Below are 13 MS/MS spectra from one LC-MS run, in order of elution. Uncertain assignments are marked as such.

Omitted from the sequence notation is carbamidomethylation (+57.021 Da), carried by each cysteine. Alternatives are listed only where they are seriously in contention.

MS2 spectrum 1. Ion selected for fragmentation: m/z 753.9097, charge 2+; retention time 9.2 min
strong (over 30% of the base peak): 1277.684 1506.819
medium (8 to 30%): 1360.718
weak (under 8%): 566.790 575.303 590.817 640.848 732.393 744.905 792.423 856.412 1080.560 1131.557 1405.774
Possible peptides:
- TKPTAEEKEAFKK (90%)
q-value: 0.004
Peak annotations:
  590.817 y10++
  1277.684 y11 +P
  1405.774 y12 +K
  1360.718 b12
  744.905 p-H2O++
  1506.819 p

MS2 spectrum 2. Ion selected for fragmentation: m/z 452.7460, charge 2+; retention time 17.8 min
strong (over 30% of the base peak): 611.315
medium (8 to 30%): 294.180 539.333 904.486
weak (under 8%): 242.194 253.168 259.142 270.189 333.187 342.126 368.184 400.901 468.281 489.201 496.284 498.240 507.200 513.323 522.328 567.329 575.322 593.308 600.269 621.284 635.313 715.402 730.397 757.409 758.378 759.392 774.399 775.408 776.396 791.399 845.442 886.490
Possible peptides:
- LRPEDFK (95%)
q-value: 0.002
Peak annotations:
  294.180 y2 +FK
  791.399 y6
  270.189 b2 +LR
  496.284 b4 +PE
  611.315 b5 +D
  758.378 b6 +F
  253.168 b2-NH3
  593.308 b5-H2O
  242.194 a2
  904.486 p
  342.126 internal PED

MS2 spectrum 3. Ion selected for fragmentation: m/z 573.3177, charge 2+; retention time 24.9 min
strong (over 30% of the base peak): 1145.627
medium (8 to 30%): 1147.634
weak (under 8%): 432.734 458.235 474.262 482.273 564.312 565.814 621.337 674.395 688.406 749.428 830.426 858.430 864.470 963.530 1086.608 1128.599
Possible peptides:
- RSVDALSELR (60%)
Peak annotations:
  688.406 y6
  458.235 b4
  858.430 b8
  564.312 p-H2O++
  1145.627 p

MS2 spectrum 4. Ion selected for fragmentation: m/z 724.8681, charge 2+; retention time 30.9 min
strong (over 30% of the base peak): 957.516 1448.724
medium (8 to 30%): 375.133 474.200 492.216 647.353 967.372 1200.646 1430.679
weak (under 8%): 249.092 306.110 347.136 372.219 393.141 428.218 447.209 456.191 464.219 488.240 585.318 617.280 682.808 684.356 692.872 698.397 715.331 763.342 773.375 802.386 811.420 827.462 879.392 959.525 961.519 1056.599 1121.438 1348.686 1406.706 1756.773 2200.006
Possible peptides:
- TM[Oxidation]GSVPNVGLMAQK (90%)
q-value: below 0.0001
Peak annotations:
  647.353 y6
  957.516 y9 +PNV
  1056.599 y10 +V
  1200.646 y12 +GS
  249.092 b2 +TM[Oxidation]
  306.110 b3 +G
  393.141 b4 +S
  492.216 b5 +V
  802.386 b8 +PNV
  375.133 b4-H2O
  428.218 b5-CH4SO
  474.200 b5-H2O
  464.219 a5
  692.872 p-CH4SO++
  1448.724 p

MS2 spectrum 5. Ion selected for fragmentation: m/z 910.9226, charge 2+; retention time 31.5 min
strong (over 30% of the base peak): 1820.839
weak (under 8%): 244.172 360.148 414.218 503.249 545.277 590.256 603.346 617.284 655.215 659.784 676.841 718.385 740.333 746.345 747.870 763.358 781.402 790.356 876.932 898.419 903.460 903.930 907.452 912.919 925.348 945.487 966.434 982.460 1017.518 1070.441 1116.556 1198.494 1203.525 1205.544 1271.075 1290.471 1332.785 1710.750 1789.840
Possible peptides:
- YPIENPAASDEFNEPK (60%)
Peak annotations:
  763.358 y6
  503.249 b4
  617.284 b5 +N
  746.345 y6-NH3
  1820.839 p

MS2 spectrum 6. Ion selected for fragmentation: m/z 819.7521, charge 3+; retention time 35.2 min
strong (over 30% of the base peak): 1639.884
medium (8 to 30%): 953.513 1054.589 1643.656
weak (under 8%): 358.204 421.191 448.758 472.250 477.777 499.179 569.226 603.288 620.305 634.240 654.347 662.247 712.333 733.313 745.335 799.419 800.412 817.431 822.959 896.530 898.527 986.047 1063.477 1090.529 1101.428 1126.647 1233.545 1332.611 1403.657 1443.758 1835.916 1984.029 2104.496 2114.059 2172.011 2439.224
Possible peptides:
- IGQLNQYTGDNQATGPITINPNK (90%)
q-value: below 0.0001
Peak annotations:
  358.204 y3 +PNK
  472.250 y4 +N
  896.530 y8
  448.758 y8++
  1054.589 y10 +TG
  654.347 b6
  817.431 b7 +Y
  1090.529 b10 +TGD
  1332.611 b12 +NQ
  1403.657 b13 +A
  799.419 b7-H2O

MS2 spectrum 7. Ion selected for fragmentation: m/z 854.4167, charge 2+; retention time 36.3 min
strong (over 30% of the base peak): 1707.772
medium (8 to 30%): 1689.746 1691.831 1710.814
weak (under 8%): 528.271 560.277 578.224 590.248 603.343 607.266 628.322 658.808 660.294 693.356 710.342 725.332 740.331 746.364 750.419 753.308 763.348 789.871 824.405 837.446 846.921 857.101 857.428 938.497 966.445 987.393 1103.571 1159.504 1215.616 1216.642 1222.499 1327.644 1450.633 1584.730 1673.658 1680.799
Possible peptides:
- ISYENYTSFATVANK (90%)
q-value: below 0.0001
Peak annotations:
  603.343 y6
  750.419 y7 +F
  837.446 y8 +S
  938.497 y9 +T
  1215.616 y11 +NY
  607.266 b5
  590.248 b5-NH3
  753.308 b6-NH3
  1159.504 b10-NH3

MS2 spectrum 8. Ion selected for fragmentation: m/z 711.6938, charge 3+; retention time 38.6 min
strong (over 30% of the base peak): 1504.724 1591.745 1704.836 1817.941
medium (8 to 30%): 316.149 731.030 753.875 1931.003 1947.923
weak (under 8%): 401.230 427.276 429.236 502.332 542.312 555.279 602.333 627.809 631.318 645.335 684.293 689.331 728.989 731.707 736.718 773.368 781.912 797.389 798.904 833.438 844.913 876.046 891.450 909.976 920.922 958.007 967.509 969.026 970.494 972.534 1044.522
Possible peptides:
- SDIILSGADYQHTETLLEK (90%)
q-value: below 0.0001
Peak annotations:
  502.332 y4
  631.318 y10++
  1504.724 y13 +GAD
  1591.745 y14 +S
  1704.836 y15 +L
  1817.941 y16 +I
  1931.003 y17 +I
  316.149 b3 +SDI
  429.236 b4 +I
  542.312 b5 +L

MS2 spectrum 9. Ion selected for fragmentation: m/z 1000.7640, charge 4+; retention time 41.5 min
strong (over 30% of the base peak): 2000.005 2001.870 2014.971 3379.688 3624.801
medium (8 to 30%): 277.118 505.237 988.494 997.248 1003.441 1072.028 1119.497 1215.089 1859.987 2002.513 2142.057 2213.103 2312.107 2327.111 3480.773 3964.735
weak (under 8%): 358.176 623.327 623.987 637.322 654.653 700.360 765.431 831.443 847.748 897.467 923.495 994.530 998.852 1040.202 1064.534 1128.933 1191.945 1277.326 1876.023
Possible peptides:
- EFVFVNNGTKPLIITNAQGSCGCTVPTSPKEPIAPGAK (60%)
Peak annotations:
  623.987 y18+++
  2142.057 y21 +QGS
  2213.103 y22 +A
  2327.111 y23 +N
  847.748 y25+++ +IT
  3624.801 y35
  277.118 b2 +EF
  358.176 b3-H2O
  505.237 b4-H2O

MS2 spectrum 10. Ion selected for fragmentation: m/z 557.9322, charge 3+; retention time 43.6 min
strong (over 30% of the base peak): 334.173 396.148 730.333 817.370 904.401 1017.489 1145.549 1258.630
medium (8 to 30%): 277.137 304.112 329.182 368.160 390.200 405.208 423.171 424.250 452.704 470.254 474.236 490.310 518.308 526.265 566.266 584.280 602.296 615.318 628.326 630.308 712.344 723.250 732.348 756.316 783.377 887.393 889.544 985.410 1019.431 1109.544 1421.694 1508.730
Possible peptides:
- YSYLGAISSEMHWK (50%)
- YSYLGALSSEMHWK (50%)
The I/L forms fit the peaks equally well.
Peak annotations (best match):
  470.254 y3 +HWK
  730.333 y5 +EM
  817.370 y6 +S
  904.401 y7 +S
  452.704 y7++
  1017.489 y8 +I
  1145.549 y10 +GA
  1258.630 y11 +L
  1421.694 y12 +Y
  1508.730 y13 +S
  584.280 b5
  566.266 b5-H2O
  329.182 internal GAIS

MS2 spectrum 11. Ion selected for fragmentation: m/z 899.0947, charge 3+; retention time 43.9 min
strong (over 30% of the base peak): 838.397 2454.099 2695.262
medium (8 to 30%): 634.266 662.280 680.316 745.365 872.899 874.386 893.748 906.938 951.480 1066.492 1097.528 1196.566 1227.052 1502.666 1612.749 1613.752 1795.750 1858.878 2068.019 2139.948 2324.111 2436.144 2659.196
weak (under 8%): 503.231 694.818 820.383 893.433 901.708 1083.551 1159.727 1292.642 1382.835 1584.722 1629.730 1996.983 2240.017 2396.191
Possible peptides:
- EIEMTTQHLINDGFDIGTGTDPYK (90%)
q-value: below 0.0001
Peak annotations:
  680.316 y6
  838.397 y8 +GT
  951.480 y9 +I
  1066.492 y10 +D
  1612.749 y15
  2324.111 y21
  1227.052 y22++ +E
  1629.730 b14
  872.899 b15++ +D
  820.383 y8-H2O
  1196.566 y11-NH3
  2436.144 y22-NH3
  1292.642 b11-H2O
  2695.262 p
  1613.752 y15 13C

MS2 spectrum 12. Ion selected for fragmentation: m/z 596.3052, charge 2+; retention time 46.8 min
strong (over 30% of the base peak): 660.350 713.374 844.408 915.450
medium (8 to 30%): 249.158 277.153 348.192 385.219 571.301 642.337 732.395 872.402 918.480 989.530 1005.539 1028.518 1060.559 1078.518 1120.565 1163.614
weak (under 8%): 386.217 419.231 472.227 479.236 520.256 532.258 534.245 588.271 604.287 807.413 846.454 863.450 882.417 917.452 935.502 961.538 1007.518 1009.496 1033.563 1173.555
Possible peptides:
- YIAPSQLEDR (90%)
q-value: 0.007
Peak annotations:
  844.408 y7
  915.450 y8 +A
  1028.518 y9 +I
  277.153 b2 +YI
  348.192 b3 +A
  249.158 a2

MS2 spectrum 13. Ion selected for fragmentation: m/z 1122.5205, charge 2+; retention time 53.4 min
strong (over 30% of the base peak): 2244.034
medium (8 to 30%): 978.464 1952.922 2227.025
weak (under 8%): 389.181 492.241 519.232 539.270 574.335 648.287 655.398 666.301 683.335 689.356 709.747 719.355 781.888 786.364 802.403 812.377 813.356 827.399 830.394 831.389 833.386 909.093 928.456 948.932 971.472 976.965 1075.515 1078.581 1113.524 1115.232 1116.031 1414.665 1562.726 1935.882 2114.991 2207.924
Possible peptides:
- QYPFFFPEGNDDNVWLQK (90%)
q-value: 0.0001
Peak annotations:
  574.335 y4
  1414.665 y12
  1952.922 y16
  976.965 y16++
  389.181 b3 +QYP
  830.394 b6 +FFF
  1935.882 y16-NH3
  519.232 b4-NH3
  666.301 b5-NH3
  812.377 b6-H2O
  813.356 b6-NH3
  2244.034 p
  539.270 internal PFFF

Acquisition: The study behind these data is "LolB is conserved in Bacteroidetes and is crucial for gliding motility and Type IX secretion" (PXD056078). The sample material stems from Flavobacterium johnsoniae. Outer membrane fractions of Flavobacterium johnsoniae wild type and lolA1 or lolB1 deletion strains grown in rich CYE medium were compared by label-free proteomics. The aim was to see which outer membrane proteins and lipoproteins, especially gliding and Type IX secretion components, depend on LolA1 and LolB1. Membranes pelleted by ultracentrifugation, inner membrane solubilized with N-lauroylsarcosine; FASP trypsin digestion; nanoElute2 60 min gradient, C18 25 cm column; timsTOF Pro PASEF; PEAKS label-free quantification. Proteins were digested with trypsin. Data acquired on timsTOF Pro.